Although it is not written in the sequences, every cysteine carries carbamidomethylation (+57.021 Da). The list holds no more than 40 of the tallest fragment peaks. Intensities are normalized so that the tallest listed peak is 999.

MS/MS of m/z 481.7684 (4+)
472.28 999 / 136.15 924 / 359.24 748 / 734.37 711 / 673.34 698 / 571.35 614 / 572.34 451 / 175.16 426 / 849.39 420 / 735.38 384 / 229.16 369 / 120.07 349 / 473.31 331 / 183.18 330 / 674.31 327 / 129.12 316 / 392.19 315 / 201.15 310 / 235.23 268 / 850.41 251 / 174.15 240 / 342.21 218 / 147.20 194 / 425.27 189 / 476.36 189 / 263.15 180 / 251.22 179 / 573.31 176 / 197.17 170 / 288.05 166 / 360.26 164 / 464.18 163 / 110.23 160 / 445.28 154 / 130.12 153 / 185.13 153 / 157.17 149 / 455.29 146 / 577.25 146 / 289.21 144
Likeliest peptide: [+42.0106]-PVIKVRENEPFDVALR
Est. probability: 85%
Other contenders: PVIK[+42.0106]VRENEPFDVALR (prob. 5%); VELITTDGFLHPNQVLK (prob. 5%)
PTMs: acetylation on the N-terminus; Formula: C87H142N24O25; Precursor mass error: -6.9 ppm; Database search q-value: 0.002; Protein: Small ribosomal subunit protein bS21 (rpsU, P68681); Organism: Escherichia coli; Measured neutral mass: 1923.044 Da
Ion assignments for the first candidate:
m/z 120.07: imm(F)
m/z 157.17: y1-H2O
m/z 175.16: y1
m/z 288.05: y2
m/z 342.21: y3-NH3
m/z 359.24: y3
m/z 360.26: y3 M+1
m/z 673.34: y11^2+
m/z 734.37: b12^2+

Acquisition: Origin (species): Escherichia coli. The sample: material: cell pellet; medium: Mueller-Hinton II broth; time: overnight culture. The digest was prepared with trypsin. Which instrument and fragmentation? Orbitrap Fusion Lumos and HCD. The fragment scans are low resolution (about ±0.5 m/z).